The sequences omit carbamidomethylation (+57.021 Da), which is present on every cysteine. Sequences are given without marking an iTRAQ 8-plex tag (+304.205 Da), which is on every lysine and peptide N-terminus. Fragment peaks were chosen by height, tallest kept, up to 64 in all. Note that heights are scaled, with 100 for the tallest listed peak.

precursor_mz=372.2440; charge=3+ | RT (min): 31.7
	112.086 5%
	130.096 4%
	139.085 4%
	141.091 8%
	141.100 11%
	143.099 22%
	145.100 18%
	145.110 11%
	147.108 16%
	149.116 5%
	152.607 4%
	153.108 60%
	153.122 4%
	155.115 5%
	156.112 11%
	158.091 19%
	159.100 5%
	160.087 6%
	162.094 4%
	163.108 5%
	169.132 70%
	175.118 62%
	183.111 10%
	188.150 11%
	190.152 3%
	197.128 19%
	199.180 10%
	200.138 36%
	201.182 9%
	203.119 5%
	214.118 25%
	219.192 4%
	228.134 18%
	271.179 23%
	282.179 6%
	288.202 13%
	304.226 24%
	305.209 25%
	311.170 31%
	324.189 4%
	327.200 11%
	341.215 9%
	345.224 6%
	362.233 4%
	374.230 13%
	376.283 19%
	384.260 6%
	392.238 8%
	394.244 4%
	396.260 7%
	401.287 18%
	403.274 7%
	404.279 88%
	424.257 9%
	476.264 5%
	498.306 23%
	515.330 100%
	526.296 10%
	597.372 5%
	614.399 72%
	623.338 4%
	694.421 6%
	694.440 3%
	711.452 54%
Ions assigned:
175.118	y1 +R
288.202	y2 +L
401.287	y3 +L
515.330	y4 +N
614.399	y5 +V
711.452	y6 +P
404.279	b1 +V
158.091	y1-NH3
271.179	y2-NH3
384.260	y3-NH3
498.306	y4-NH3
597.372	y5-NH3
694.421	y6-NH3
376.283	a1
169.132	int. PV-CO
197.128	int. PV
200.138	int. NL-CO
214.118	int. VN
228.134	int. NL
311.170	int. PVN
327.200	int. VNL
341.215	int. NLL
424.257	int. PVNL
112.086	Imm-R-NH3
Peptide call: VPVNLLR
Estimated probability: 99%
Mods: only the fixed ones | Calculated monoisotopic mass: 1113.7177 Da | Cleavages seen: 6 of 6 | From protein: Cytoplasmic dynein 1 heavy chain 1 (Dync1h1, Q9JHU4) | Species: Mus musculus | Precursor neutral mass: 1113.710 Da | Residues whose order the peaks leave open: none

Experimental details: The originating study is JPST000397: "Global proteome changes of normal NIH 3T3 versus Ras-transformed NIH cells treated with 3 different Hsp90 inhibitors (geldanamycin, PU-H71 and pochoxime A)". The sample was taken from Mus musculus. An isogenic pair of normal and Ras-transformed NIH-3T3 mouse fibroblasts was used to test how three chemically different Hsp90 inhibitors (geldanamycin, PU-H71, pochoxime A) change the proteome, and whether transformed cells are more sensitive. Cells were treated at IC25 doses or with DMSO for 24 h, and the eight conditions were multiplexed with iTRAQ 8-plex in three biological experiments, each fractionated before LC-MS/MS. Proteins were digested with trypsin. Measurements were performed with TripleTOF 5600 as the instrument.